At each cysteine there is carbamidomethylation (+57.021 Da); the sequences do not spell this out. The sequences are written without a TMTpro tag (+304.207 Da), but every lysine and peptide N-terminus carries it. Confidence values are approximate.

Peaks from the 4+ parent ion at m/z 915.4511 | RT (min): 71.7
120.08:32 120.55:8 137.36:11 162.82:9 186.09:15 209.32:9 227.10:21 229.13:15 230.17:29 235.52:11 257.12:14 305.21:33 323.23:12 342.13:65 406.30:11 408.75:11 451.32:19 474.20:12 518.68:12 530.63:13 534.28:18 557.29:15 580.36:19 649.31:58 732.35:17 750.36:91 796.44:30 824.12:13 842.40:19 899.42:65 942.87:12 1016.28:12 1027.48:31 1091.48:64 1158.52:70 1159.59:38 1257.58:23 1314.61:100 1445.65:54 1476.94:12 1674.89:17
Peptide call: NDDTPEDFLTDQQDEKPEHSEEK 90%
PTMs: only the fixed ones; Chemical formula: C137[13C]21H243N33[15N]6O59; Calculated mass: 3657.7740 Da; Share of listed intensity explained: 42%; Source protein: Surfeit locus protein 2 (Surf2, P09926); Location: 187-209; Protein's organism: Mus musculus; Order taken from the database: N1-D2, P5-D7, F8-K16, P17-H19, S20-E21
Ions assigned:
120.08: imm. F
305.21: tag ion
342.13: int(PED)
451.32: y1
534.28: b2
580.36: y2
649.31: b3
732.35: b4-H2O
750.36: b4
796.44: y4
1091.48: b7
1159.59: y7

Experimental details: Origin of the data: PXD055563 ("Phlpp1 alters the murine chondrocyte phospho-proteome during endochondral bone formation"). Material from Mus musculus was analysed. Sample details: material: chondrocytes; extract: total protein (unenriched); fraction: 07. Peptides were produced with trypsin as the protease. Measurements were performed with Orbitrap Fusion Lumos as the instrument.